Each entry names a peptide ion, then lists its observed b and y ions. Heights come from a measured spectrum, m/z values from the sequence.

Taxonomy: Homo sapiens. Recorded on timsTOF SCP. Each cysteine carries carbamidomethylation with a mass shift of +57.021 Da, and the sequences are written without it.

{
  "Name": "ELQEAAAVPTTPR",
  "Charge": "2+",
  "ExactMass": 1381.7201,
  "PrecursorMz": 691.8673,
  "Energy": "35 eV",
  "mzs": [272.172, 500.235, 571.320, 642.309, 670.388, 741.425, 812.415, 812.462, 883.500, 1012.542],
  "intensities": [74.8, 100.0, 70.5, 66.9, 42.6, 65.2, 40.0, 23.5, 54.8, 23.5],
  "label": ["y2", "b4", "y5", "b6", "y6", "y7", "b8", "y8", "y9", "y10"]
}

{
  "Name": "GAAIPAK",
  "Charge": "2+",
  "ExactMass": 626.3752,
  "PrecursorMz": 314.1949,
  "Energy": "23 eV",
  "mzs": [218.150, 315.203, 428.287, 499.324, 570.361],
  "intensities": [36.2, 100.0, 37.8, 66.0, 20.5],
  "label": ["y2", "y3", "y4", "y5", "y6"]
}

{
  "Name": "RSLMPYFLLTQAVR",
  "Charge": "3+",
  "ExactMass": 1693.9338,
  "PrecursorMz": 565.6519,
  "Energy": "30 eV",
  "mzs": [344.211, 345.224, 473.283, 474.287, 488.265, 574.331, 611.836, 687.415, 711.384, 748.381, 800.499, 895.449, 947.567, 1121.618],
  "intensities": [86.6, 67.2, 64.2, 30.6, 78.4, 91.8, 56.7, 44.8, 41.0, 100.0, 43.3, 38.1, 19.4, 44.8],
  "label": ["y6(2+)", "y3", "y4", "y8(2+)", "b4", "y5", "b10(2+)", "y6", "b12(2+)", "b6", "y7", "b7", "y8", "b9"]
}

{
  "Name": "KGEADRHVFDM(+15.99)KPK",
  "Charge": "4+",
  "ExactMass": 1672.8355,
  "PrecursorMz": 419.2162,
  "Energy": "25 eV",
  "mzs": [244.166, 372.261, 391.199, 397.699, 501.230, 519.296, 520.767, 578.281, 634.323, 657.331, 680.346, 764.372, 781.391, 794.390, 893.459],
  "intensities": [87.6, 89.8, 67.1, 75.2, 47.4, 81.0, 82.5, 100.0, 49.6, 54.7, 79.5, 35.0, 64.9, 57.7, 41.6],
  "label": ["y2", "y3", "y6(2+)", "b7(2+)", "b5", "y4", "b9(2+)", "b10(2+)", "y5", "b6", "y11(2+)", "b13(2+)", "y6", "b7", "b8"]
}

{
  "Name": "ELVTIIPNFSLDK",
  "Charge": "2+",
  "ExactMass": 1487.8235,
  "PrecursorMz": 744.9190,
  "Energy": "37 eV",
  "mzs": [342.202, 443.250, 462.256, 556.334, 609.324, 669.418, 766.471, 820.420, 933.504, 1046.588, 1147.636, 1246.704],
  "intensities": [60.0, 100.0, 60.6, 35.3, 78.0, 36.0, 30.7, 76.0, 48.7, 40.7, 50.7, 38.0],
  "label": ["b3", "b4", "y4", "b5", "y5", "b6", "b7", "y7", "y8", "y9", "y10", "y11"]
}

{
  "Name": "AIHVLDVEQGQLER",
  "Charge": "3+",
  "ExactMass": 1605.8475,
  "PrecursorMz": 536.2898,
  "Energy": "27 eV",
  "mzs": [304.162, 322.187, 325.187, 365.696, 417.246, 421.256, 439.243, 534.340, 545.304, 602.326, 649.367, 730.384, 748.435, 859.427, 877.478],
  "intensities": [36.4, 75.4, 67.2, 58.4, 61.0, 61.0, 25.6, 100.0, 53.9, 63.1, 86.1, 88.2, 29.7, 24.6, 51.8],
  "label": ["y2", "b3", "b6(2+)", "y6(2+)", "y3", "b4", "b8(2+)", "b5", "y4", "y5", "b6", "y6", "b7", "y7", "b8"]
}

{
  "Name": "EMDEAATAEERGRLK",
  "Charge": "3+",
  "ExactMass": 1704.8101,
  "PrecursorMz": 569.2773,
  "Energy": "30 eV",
  "mzs": [379.735, 444.257, 479.775, 530.299, 565.817, 576.197, 601.336, 665.857, 723.371],
  "intensities": [53.5, 28.1, 71.0, 58.3, 100.0, 33.3, 92.1, 41.7, 72.4],
  "label": ["y6(2+)", "y7(2+)", "y8(2+)", "y9(2+)", "y10(2+)", "b5", "y11(2+)", "y12(2+)", "y13(2+)"]
}

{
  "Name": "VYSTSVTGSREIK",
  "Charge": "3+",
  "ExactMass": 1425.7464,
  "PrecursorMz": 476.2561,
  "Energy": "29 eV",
  "mzs": [389.239, 395.725, 445.259, 488.775, 538.251, 539.299, 582.815, 632.373, 664.346, 689.394, 790.442, 795.388, 976.542],
  "intensities": [55.5, 100.0, 67.6, 84.4, 46.8, 54.3, 11.6, 42.8, 56.6, 56.6, 30.1, 37.6, 26.0],
  "label": ["y3", "y7(2+)", "y8(2+)", "y9(2+)", "b5", "y10(2+)", "y11(2+)", "y5", "y12(2+)", "y6", "y7", "b8", "y9"]
}

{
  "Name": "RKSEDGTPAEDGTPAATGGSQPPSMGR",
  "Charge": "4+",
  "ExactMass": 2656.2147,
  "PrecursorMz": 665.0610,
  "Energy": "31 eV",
  "mzs": [322.663, 387.691, 430.208, 536.257, 537.753, 547.266, 593.770, 616.305, 644.318, 672.805, 673.326, 756.850, 772.377, 774.374, 792.368, 842.892, 859.409, 899.914, 916.431, 942.431, 943.430, 973.452, 1007.459],
  "intensities": [35.3, 36.2, 34.7, 33.5, 35.3, 35.3, 22.7, 16.3, 60.1, 100.0, 41.4, 26.2, 14.3, 26.5, 25.4, 31.5, 8.2, 30.0, 25.1, 24.2, 20.4, 12.5, 28.9],
  "label": ["y6(2+)", "b7(2+)", "y8(2+)", "b10(2+)", "y11(2+)", "y5", "b11(2+)", "b5", "y6", "b13(2+)", "b6", "b15(2+)", "y7", "b7", "b16(2+)", "b17(2+)", "y8", "b19(2+)", "y9", "y20(2+)", "b20(2+)", "y10", "b21(2+)"]
}

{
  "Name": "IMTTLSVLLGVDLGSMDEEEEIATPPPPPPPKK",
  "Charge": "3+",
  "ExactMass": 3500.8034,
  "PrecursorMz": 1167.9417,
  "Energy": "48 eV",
  "mzs": [346.180, 447.227, 469.313, 477.792, 560.311, 566.366, 647.343, 746.412, 760.472, 857.524, 859.496, 954.577, 972.580, 1029.601, 1045.012, 1055.625, 1128.670, 1130.064, 1187.578, 1237.112, 1265.623, 1322.165],
  "intensities": [71.6, 46.5, 32.3, 85.1, 95.3, 65.3, 45.7, 100.0, 66.2, 68.5, 50.4, 60.6, 55.9, 60.6, 66.2, 36.2, 63.8, 74.0, 66.9, 59.0, 74.8, 77.9],
  "label": ["b3", "b4", "y4", "y9(2+)", "b5", "y5", "b6", "b7", "y7", "y8", "b8", "y9", "b9", "b10", "y19(2+)", "y10", "b11", "y21(2+)", "y22(2+)", "y23(2+)", "y24(2+)", "y25(2+)"]
}